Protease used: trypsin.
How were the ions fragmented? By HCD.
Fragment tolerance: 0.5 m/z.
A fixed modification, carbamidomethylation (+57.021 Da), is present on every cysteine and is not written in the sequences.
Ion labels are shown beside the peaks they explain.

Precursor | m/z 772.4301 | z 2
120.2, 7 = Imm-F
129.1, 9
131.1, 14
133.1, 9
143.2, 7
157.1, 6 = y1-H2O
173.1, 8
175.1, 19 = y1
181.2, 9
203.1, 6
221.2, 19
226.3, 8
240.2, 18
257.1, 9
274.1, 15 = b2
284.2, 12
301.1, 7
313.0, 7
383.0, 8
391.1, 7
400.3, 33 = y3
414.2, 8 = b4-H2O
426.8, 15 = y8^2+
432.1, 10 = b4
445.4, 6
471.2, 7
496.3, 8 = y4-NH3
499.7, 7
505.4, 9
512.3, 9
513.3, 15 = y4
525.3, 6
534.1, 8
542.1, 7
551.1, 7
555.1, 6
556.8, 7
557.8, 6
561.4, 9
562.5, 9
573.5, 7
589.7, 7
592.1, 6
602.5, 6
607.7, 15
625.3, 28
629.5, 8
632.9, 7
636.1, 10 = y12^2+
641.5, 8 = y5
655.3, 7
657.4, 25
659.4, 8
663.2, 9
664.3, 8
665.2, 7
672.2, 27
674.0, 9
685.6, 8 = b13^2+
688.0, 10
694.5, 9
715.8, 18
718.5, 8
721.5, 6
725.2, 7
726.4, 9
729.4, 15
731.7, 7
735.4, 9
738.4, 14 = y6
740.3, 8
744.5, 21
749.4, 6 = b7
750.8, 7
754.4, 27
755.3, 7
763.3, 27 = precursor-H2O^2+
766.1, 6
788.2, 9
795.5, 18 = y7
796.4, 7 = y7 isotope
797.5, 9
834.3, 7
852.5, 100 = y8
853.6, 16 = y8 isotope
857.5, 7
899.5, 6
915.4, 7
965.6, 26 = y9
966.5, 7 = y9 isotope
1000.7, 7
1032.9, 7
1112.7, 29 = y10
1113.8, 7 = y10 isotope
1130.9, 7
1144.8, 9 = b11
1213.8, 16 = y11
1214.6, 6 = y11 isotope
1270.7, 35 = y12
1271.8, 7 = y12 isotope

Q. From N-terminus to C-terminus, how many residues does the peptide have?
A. It contains 14 residues.

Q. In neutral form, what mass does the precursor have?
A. Multiplying (m/z − 1.00728) by 2 gives a neutral mass of 1542.846 Da.

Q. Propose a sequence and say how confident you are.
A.
- LCGTFLGGPKLPQR | very strong, 99%

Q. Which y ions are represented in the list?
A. y1, y3, y4, y5, y6, y7, y8, y9, y10, y11 and y12.

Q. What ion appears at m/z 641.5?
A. The identity of the m/z 641.5 peak is y5: the last 5 residues (KLPQR), charge 1+.